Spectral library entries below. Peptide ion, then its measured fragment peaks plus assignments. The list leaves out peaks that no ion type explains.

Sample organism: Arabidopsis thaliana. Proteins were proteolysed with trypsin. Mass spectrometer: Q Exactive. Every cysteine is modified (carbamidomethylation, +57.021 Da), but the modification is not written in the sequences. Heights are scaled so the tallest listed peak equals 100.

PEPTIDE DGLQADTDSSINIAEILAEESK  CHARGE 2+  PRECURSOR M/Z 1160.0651
129.103 27 y1-18
147.114 21 y1
200.104 20 internal QA
234.147 29 y2
242.151 23 internal LQ
258.146 28 a3
286.141 73 b3
315.132 70 internal QAD
345.180 28 y3-18
363.190 20 y3
414.199 32 b4
485.238 38 b5
492.233 43 y4
563.270 89 y5
676.355 100 y6
789.442 47 y7
918.487 41 y8
973.395 25 b10-17
989.520 78 y9
1102.605 25 y10
1216.648 79 y11
1329.739 29 y12
1416.763 31 y13
1503.803 41 y14
1618.819 31 y15
1719.880 29 y16
1834.915 36 y17
1905.958 35 y18
Assignment confidence: near certain

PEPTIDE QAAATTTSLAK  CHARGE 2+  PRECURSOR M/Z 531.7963
129.103 100 y1-18
130.087 36 y1-17
147.114 85 y1
172.109 16 a2
182.094 16 b2-18
200.104 13 b2
218.151 24 y2
254.114 25 b3-17
361.211 18 y7^2
522.791 44 prec-18^2
620.365 29 y6
721.413 42 y7
792.453 21 y8
863.486 29 y9
Assignment confidence: near certain

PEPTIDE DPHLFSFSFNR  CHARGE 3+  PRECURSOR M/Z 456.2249
120.082 100 imm(F)
175.120 15 y1
223.157 3 internal HL-28
251.152 10 internal HL
272.137 9 y2-17
289.163 17 y2
332.136 5 b3-18
348.203 6 internal PHL
350.146 9 b3
419.206 2 y3-17
435.238 2 a4
436.233 28 y3
463.227 6 b4
505.247 2 y4-18
523.265 58 y4
582.303 6 a5
610.298 5 b5
670.334 8 y5
679.321 3 b6-18
697.329 5 b6
757.361 3 y6
Assignment confidence: near certain

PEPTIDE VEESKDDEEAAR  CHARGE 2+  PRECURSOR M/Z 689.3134
175.120 21 y1
201.124 57 a2
216.136 19 internal SK
229.119 70 b2
241.083 4 internal EE-18
246.157 6 y2
259.094 8 internal EE
317.194 19 y3
328.114 4 internal EES-18
346.128 5 internal EES
358.163 15 b3
445.196 5 b4
446.241 16 y4
467.220 18 y8^2
510.736 32 y9^2
566.253 49 y10-18^2
630.774 35 y11-18^2
639.779 32 y11^2
671.291 10 b6-17
680.311 11 prec-18^2
788.304 4 y7-17
803.343 5 b7
805.337 100 y7
933.432 37 y8
1002.454 6 y9-18
1020.465 64 y9
1131.497 12 y10-18
1149.507 47 y10
1278.547 8 y11
Assignment confidence: near certain

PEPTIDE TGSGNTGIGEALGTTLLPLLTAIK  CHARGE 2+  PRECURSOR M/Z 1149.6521
211.145 7 internal LP
324.230 7 internal LLP
331.235 9 y3
399.163 7 b5-18
400.148 7 b5-17
417.174 10 b5
432.284 21 y4
496.317 12 internal PLLTA
500.210 9 b6-18
501.198 10 b6-17
518.221 7 b6
545.369 13 y5
557.236 15 b7-18
558.221 12 b7-17
609.400 12 internal PLLTAI
660.334 10 a8
670.316 20 b8-18
671.306 21 b8-17
688.329 11 b8
755.506 100 y7
868.594 21 y8
927.418 10 b11-18
928.410 8 b11-17
981.678 11 y9
1040.508 7 b12-18
1082.728 14 y10
1183.778 11 y11
1240.794 53 y12
1353.879 24 y13
1424.917 24 y14
1610.984 44 y16
1781.095 10 y18
Assignment confidence: near certain

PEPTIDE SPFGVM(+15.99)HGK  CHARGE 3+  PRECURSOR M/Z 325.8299
120.082 100 imm(F)
129.103 87 y1-18
130.087 54 y1-17
147.114 35 y1
157.098 33 a2
185.093 10 b2
204.136 22 y2
290.664 9 y6-64^2
322.666 11 y6^2
341.194 24 y3
364.202 12 y7-64^2
396.199 10 y7^2
424.231 17 y4-64
488.235 13 y4
644.322 23 y6
Assignment confidence: near certain